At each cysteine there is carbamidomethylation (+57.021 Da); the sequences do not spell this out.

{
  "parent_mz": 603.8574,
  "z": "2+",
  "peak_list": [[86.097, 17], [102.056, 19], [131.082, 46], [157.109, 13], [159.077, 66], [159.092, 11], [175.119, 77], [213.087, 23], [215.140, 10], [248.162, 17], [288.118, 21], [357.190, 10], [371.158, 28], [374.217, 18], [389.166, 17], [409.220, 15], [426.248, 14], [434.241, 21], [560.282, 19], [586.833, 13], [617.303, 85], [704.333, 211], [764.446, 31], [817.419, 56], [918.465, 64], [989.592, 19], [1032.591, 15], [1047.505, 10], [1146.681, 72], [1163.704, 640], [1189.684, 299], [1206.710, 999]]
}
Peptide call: RVVPSPQPK[Carbamyl]R [0.40]
Precursor neutral mass: 1205.700 Da
Explained peaks: 1206.71 (precursor), 175.12 (y1), 764.45 (b7), 374.22 (b7-17(2+)), 1032.59 (b9), 426.25 (y3-17), 157.11 (y1-18)

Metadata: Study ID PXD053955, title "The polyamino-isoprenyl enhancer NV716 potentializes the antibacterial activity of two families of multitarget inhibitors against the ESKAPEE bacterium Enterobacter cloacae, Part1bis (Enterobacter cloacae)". The sample was prepared from Enterobacter cloacae. Sample details: strain: ATCC 23355; material: cell lysate; extract: streptavidin enrichment of click-labelled proteins. The digesting enzyme was trypsin. MS/MS acquired on Q Exactive Plus. Charge deconvolution was applied to those fragments whose charge was readable.